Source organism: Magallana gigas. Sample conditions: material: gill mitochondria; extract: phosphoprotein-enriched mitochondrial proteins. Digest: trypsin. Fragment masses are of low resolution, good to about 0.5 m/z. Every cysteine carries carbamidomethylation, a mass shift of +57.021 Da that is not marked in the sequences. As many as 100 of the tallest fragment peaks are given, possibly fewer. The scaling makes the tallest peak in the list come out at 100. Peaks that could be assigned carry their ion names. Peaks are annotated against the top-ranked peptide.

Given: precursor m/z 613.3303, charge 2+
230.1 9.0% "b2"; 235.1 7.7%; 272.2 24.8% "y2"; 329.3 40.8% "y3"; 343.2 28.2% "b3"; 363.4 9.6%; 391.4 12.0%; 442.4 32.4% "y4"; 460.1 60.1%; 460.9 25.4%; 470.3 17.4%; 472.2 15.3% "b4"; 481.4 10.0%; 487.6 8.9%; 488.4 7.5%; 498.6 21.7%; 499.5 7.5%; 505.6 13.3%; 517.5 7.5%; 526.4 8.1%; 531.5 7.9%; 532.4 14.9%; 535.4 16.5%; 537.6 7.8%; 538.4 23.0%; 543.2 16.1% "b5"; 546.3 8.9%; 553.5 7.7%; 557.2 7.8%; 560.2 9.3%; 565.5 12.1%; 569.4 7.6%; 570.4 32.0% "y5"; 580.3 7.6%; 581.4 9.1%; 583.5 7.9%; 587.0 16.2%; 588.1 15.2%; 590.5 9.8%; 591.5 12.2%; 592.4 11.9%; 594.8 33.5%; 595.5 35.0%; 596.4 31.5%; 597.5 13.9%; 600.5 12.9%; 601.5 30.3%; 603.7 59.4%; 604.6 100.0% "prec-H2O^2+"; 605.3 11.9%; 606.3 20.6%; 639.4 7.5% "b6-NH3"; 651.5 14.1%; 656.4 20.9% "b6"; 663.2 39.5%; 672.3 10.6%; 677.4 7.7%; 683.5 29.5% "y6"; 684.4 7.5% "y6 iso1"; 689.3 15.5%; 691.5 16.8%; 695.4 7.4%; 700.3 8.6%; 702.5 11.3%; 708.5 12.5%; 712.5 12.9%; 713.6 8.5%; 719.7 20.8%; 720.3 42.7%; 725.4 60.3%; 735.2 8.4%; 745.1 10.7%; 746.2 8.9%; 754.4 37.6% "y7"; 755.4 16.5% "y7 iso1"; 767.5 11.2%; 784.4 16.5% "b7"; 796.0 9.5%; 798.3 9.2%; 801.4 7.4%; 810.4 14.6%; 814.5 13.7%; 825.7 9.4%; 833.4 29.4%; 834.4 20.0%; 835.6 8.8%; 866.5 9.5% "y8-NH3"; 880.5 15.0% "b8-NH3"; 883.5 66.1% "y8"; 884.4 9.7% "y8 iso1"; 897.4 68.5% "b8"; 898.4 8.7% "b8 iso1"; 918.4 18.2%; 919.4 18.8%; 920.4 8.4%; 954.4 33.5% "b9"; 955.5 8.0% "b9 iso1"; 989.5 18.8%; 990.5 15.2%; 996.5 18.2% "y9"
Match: NDIEALQLGPR
Match confidence: high, 99%
Calculated mass: 1224.6463 Da
Mass error: -0.2 ppm
Cleavages seen: 8 of 10
Neutral mass: 1224.646 Da
Order not shown by the fragments: N1-D2, P10-R11